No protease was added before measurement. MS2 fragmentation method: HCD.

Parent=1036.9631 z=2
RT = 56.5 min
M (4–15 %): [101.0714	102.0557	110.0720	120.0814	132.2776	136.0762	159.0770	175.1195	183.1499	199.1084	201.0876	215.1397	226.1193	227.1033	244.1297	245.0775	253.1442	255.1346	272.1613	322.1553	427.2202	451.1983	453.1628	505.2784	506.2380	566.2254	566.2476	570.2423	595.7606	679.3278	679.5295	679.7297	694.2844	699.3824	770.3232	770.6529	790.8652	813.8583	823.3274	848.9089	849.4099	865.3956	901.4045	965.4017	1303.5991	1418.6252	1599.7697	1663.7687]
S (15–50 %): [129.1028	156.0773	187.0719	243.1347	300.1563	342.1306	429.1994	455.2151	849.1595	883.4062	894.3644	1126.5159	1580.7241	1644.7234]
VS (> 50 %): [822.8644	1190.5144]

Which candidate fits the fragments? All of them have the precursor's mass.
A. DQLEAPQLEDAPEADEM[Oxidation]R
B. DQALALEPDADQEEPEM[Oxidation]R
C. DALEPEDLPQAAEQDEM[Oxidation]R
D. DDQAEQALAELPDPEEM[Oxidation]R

C fits best. b and y ion matches: 4 for A, 3 for B, 19 for C and 4 for D.

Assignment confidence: 0.99
Annotation: 1190.51 is y10 | 822.86 is y14++ | 300.16 is b3 | 1644.72 is y14 | 342.13 is internal-PED | 1126.52 is y10-CH4SO | 187.07 is b2 | 455.22 is internal-PEDL | 243.13 is internal-LE | 429.20 is b4 | 883.41 is b8 | 894.36 is y7 | 1580.72 is y14-CH4SO | 227.10 is internal-EP | 1303.60 is y11 | 965.40 is y8 | 595.76 is y10++ | 823.33 is y6 | 790.87 is y14-CH4SO++ | 226.12 is internal-PQ | 1418.63 is y12 | 694.28 is y5 | 199.11 is internal-EP-CO | 102.06 is E immonium | 272.16 is a3 | 215.14 is internal-LE-CO | 159.08 is a2 | 566.23 is y4 | 451.20 is y3 | 245.08 is internal-ED | 770.32 is b7 | 322.16 is y2 | 175.12 is y1 | 813.86 is y14-H2O++ | 201.09 is internal-AE | 101.07 is Q immonium | 865.40 is b8-H2O | 901.40 is y8-CH4SO